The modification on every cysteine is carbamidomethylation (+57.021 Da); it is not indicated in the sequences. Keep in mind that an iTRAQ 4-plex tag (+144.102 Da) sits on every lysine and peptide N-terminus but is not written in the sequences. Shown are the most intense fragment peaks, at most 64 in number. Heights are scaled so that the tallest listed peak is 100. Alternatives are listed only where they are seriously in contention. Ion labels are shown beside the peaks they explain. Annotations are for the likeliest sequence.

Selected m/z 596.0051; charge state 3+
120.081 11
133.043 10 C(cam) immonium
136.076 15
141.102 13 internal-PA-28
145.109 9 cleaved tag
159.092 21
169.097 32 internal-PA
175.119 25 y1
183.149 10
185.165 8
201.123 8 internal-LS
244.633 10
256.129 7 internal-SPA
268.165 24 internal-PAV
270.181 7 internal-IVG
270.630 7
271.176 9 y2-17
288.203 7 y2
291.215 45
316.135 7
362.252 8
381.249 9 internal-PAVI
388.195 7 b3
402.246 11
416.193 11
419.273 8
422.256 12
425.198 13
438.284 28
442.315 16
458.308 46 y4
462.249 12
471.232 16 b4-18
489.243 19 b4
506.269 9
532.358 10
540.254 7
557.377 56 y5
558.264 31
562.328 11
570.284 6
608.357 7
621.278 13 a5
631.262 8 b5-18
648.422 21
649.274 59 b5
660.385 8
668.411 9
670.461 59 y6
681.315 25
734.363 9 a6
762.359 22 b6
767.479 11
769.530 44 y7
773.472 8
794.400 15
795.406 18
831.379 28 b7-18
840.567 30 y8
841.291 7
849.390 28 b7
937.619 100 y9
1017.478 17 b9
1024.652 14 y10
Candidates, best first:
#1 N(+0.98)AGTCLSPAVIVGLLR - 0.95
Elemental formula: C75[13C]3H136N21[15N]O23S
Calculated monoisotopic mass: 1784.9940 Da
Mass error: -0.3 ppm
Bond coverage: 12 of 15
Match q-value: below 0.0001
Protein match: D-3-phosphoglycerate dehydrogenase (Phgdh, Q61753)
Protein positions: 365-380
Protein's organism: Mus musculus

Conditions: The sample under study is from Mus musculus. Sample details: material: sperm; itraq mix: Cmtm4 knockout and wild type. The protease here was trypsin. For these measurements the instrument was Q Exactive.